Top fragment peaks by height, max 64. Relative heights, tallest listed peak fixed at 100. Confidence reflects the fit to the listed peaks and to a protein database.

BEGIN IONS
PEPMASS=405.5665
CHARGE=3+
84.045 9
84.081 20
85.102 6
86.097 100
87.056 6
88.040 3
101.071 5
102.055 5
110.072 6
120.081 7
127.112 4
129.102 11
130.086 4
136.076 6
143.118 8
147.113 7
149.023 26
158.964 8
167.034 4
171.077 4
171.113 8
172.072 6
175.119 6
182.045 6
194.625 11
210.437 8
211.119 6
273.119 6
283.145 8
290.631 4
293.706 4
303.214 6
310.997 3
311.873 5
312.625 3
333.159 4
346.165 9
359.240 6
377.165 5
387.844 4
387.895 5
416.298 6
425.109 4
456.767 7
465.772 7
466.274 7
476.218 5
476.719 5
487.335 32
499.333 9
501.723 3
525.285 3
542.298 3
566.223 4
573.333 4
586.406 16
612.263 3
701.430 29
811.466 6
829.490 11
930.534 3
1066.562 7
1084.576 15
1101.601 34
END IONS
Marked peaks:
imm(Q-NH3): 84.05
imm(K-NH3): 84.08
imm(L/I): 86.10
imm(N): 87.06
imm(D): 88.04
imm(Q): 101.07
y1-H2O: 129.10
y1-NH3: 130.09
a2: 143.12
y1: 147.11
b2: 171.11
int GN: 172.07
int GNT: 273.12
y5(2+): 293.71
y2: 303.21
y3: 416.30
y8-H2O(2+): 456.77
y8(2+): 465.77
y8(2+) M+1: 466.27
y4: 487.34
y10-H2O(2+): 542.30
y5: 586.41
b6-NH3: 612.26
y6: 701.43
y7: 829.49
y8: 930.53
y10-NH3: 1084.58
y10: 1101.60
Suggested sequence: LGNTQDVALRK
Estimated probability: 99%
Lower-ranked matches: none
Modified residues: none
Theoretical neutral mass: 1213.6779 Da
Share of listed intensity explained: 63%
Bond coverage: 10 of 10
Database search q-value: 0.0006
Taxon: Nitrososphaera viennensis

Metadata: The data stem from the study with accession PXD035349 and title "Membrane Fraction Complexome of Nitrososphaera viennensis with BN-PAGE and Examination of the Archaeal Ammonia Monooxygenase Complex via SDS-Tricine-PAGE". The sample was taken from Nitrososphaera viennensis EN76. Sample conditions: strain: EN76; material: membrane fraction; medium: freshwater medium with ammonium chloride and pyruvate; setting: continuous bioreactor culture; extract: n-dodecyl-beta-D-maltoside solubilised membrane proteins, gel bands. Digestion of the proteins employed trypsin. The instrument was Q Exactive HF. Note that fragments of known charge are reported as if singly charged.